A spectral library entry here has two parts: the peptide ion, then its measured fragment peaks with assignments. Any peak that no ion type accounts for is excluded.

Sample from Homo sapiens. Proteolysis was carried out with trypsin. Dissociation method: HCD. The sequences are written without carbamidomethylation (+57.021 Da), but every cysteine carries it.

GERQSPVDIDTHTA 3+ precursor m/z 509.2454
101.071 10 imm. Q
102.055 16 imm. E
110.071 34 imm. H
159.076 7 a2
169.133 19 int(PV-CO)
197.128 7 int(PV)
201.123 21 int(DI-CO)
229.118 9 int(DI)
239.113 21 int(TH)
279.635 5 b5++
310.150 17 y3-H2O
312.154 16 int(PVD)
319.155 46 b6-H2O++
319.649 25 b6-NH3++
328.161 100 y3
343.171 9 b3
354.140 8 int(DTH)
377.695 8 b7++
411.199 12 y4-H2O
429.208 19 y4
435.206 5 b8++
455.186 7 int(DTHT)
467.225 5 int(IDTH)
471.228 8 b4
526.224 14 y5-H2O
530.267 20 a5
540.250 13 b5-H2O
541.237 5 b5-NH3
544.234 35 y5
558.262 73 b5
639.302 7 y6-H2O
657.317 16 y6
754.334 25 y7-H2O
772.343 44 y7
869.407 35 b8
Confidence: 99%

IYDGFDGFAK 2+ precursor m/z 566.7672
120.081 50 imm. F
129.102 68 y1-H2O
130.086 24 y1-NH3
136.076 100 imm. Y
147.113 49 y1
201.123 34 y2-NH3
218.150 12 y2
249.159 64 a2
277.155 9 b2
422.238 23 y4
537.266 7 y5
666.325 6 y6-H2O
684.330 7 y6
741.354 25 y7
856.383 71 y8
1019.448 29 y9
Confidence: 99%

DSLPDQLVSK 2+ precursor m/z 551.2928
101.071 6 imm. Q
129.102 37 y1-H2O
130.086 13 y1-NH3
147.112 16 y1
175.071 14 a2
185.056 6 b2-H2O
203.066 23 b2
234.144 15 y2
298.140 21 b3-H2O
326.171 4 int(LPD)
333.213 10 y3
341.145 25 int(PDQ)
393.721 63 y7++
446.297 5 y4
450.264 4 y8++
450.767 4 y8++ isotope
454.228 24 int(LPDQ)
553.298 19 int(PDQLV)
557.329 4 y5-NH3
574.356 7 y5
640.326 4 int(PDQLVS)
689.385 15 y6
768.429 3 y7-H2O
786.433 100 y7
899.516 3 y8
Confidence: 99%

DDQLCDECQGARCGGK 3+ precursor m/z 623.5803
101.072 22 imm. Q
129.102 23 y1-H2O
133.043 10 imm. C(cam)
147.112 11 y1
203.065 13 a2
231.062 25 b2
244.093 5 int(DQ)
341.107 8 b3-H2O
359.120 28 b3
405.106 7 int(CDE)
472.199 5 b4
497.220 12 y9++
552.737 12 y10-H2O++
561.743 8 y10++
577.289 6 y5
619.258 34 y11++
690.272 5 y12-H2O++
690.757 14 y12-NH3++
699.271 100 y12++
705.343 10 y7
755.811 42 y13++
811.327 15 y14-NH3++
833.399 5 y8
993.430 7 y9
1237.495 8 y11
Confidence: 99%

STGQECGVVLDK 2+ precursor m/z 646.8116
101.071 24 imm. Q
102.055 26 imm. E
129.102 100 y1-H2O
130.086 36 y1-NH3
131.082 39 int(TG-CO)
147.113 73 y1
159.076 35 int(TG)
161.092 42 a2
171.077 26 b2-H2O
186.087 36 int(GQ)
189.087 52 b2
228.098 16 b3-H2O
244.129 16 y2-H2O
262.140 45 y2
375.224 63 y3
474.293 32 y4
515.253 29 y9-H2O++
544.257 20 y10-NH3++
630.381 38 y6
637.807 26 precursor-H2O++
790.419 55 y7
919.451 77 y8
1104.523 63 y10
Confidence: 99%